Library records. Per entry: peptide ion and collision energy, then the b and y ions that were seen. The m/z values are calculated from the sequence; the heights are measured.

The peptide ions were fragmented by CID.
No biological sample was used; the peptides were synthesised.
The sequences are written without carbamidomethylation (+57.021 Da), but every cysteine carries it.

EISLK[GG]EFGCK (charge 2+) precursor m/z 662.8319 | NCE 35
BEGIN PEAKS
> 243.134 | 5 "b2"
> 307.143 | 8 "y2"
> 330.166 | 3 "b3"
> 343.198 | 1 "b5²⁺"
> 364.165 | 20 "y3"
> 407.719 | 7 "b6²⁺"
> 441.711 | 14 "y6²⁺"
> 443.250 | 11 "b4"
> 481.253 | 2 "b7²⁺"
> 498.253 | 17 "y7²⁺"
> 509.764 | 1 "b8²⁺"
> 511.233 | 29 "y4"
> 541.769 | 100 "y8²⁺"
> 589.779 | 5 "b9²⁺"
> 598.311 | 14 "y9²⁺"
> 640.276 | 56 "y5"
> 685.388 | 6 "b5"
> 814.430 | 5 "b6"
> 882.414 | 39 "y6"
> 961.499 | 8 "b7"
> 995.498 | 7 "y7"
> 1018.520 | 2 "b8"
> 1082.530 | 25 "y8"
> 1178.551 | 11 "b9"
> 1195.614 | 1 "y9"
END PEAKS

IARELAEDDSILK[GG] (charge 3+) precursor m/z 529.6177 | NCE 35
BEGIN PEAKS
> 185.128 | 2 "b2"
> 244.166 | 1 "y3²⁺"
> 261.156 | 100 "y1"
> 327.700 | 5 "b6²⁺"
> 341.230 | 3 "b3"
> 374.240 | 89 "y2"
> 392.222 | 10 "b7²⁺"
> 402.709 | 4 "y6²⁺"
> 449.735 | 13 "b8²⁺"
> 467.230 | 4 "y7²⁺"
> 470.272 | 5 "b4"
> 487.324 | 12 "y3"
> 502.748 | 3 "y8²⁺"
> 507.249 | 16 "b9²⁺"
> 550.765 | 29 "b10²⁺"
> 574.356 | 10 "y4"
> 583.356 | 6 "b5"
> 607.307 | 56 "b11²⁺"
> 654.393 | 22 "b6"
> 663.849 | 48 "b12²⁺"
> 689.383 | 9 "y5"
> 701.862 | 6 "y11²⁺"
> 737.381 | 9 "y12²⁺"
> 783.436 | 7 "b7"
> 804.410 | 12 "y6"
> 898.463 | 3 "b8"
> 933.452 | 4 "y7"
> 1013.490 | 2 "b9"
> 1100.522 | 8 "b10"
> 1213.606 | 9 "b11"
END PEAKS

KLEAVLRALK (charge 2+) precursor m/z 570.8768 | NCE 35
BEGIN PEAKS
> 242.186 | 6 "b2"
> 260.197 | 2 "y2"
> 331.234 | 3 "y3"
> 371.229 | 5 "b3"
> 385.766 | 2 "y7²⁺"
> 405.763 | 2 "b7²⁺"
> 441.282 | 8 "b8²⁺"
> 442.266 | 5 "b4"
> 450.287 | 10 "y8²⁺"
> 487.335 | 8 "y4"
> 497.824 | 18 "b9²⁺"
> 506.829 | 100 "y9²⁺"
> 541.334 | 7 "b5"
> 600.419 | 21 "y5"
> 654.419 | 4 "b6"
> 699.488 | 18 "y6"
> 770.525 | 31 "y7"
> 810.520 | 5 "b7"
> 881.557 | 12 "b8"
> 899.567 | 51 "y8"
> 994.641 | 18 "b9"
> 1012.651 | 32 "y9"
END PEAKS

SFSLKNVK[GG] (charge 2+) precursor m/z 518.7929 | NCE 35
BEGIN PEAKS
> 235.108 | 34 "b2"
> 261.156 | 81 "y1"
> 301.685 | 3 "y4²⁺"
> 322.140 | 18 "b3"
> 339.184 | 3 "b6²⁺"
> 358.227 | 5 "y5²⁺"
> 360.224 | 13 "y2"
> 388.719 | 14 "b7²⁺"
> 401.743 | 48 "y6²⁺"
> 435.224 | 7 "b4"
> 474.267 | 27 "y3"
> 475.277 | 18 "y7²⁺"
> 563.319 | 5 "b5"
> 602.362 | 49 "y4"
> 677.362 | 15 "b6"
> 715.446 | 35 "y5"
> 776.430 | 96 "b7"
> 802.478 | 100 "y6"
END PEAKS